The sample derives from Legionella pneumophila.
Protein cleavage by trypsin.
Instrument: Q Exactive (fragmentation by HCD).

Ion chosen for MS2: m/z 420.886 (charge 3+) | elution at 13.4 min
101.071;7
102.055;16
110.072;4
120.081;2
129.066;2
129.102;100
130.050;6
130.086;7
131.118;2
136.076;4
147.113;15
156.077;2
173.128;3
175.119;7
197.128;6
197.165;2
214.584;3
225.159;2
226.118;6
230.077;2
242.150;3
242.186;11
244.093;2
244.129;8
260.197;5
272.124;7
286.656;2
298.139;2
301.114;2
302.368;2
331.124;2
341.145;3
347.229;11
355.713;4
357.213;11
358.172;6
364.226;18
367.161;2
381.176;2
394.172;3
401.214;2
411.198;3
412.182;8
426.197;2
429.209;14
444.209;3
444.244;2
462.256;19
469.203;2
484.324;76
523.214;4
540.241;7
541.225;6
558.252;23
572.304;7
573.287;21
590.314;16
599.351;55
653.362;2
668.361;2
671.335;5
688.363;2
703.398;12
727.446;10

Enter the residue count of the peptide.
11 residues long.

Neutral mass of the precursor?
(m/z − 1.00728) × 3 = 1259.636 Da.

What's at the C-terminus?
Lysine, i.e. K.

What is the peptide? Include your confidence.
* KDNAELQDSLK (prob. 99%)

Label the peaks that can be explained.
101.071 [immonium Q], 102.055 [immonium E], 129.102 [y1-H2O], 130.086 [y1-NH3], 147.113 [y1], 226.118 [b2-H2O], 242.186 [y2-H2O], 244.129 [b2], 260.197 [y2], 286.656 [y5-H2O^2+], 301.114 [int(DNA)], 331.124 [int(QDS)], 341.145 [b3-NH3], 347.229 [y3], 358.172 [b3], 401.214 [a4], 411.198 [b4-H2O], 412.182 [b4-NH3], 429.209 [b4], 444.209 [int(LQDS)], 444.244 [y4-H2O], 462.256 [y4], 540.241 [b5-H2O], 541.225 [b5-NH3], 558.252 [b5], 572.304 [y5-H2O], 573.287 [y5-NH3], 590.314 [y5], 671.335 [b6], 703.398 [y6]

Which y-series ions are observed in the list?
y1, y2, y3, y4, y5 and y6.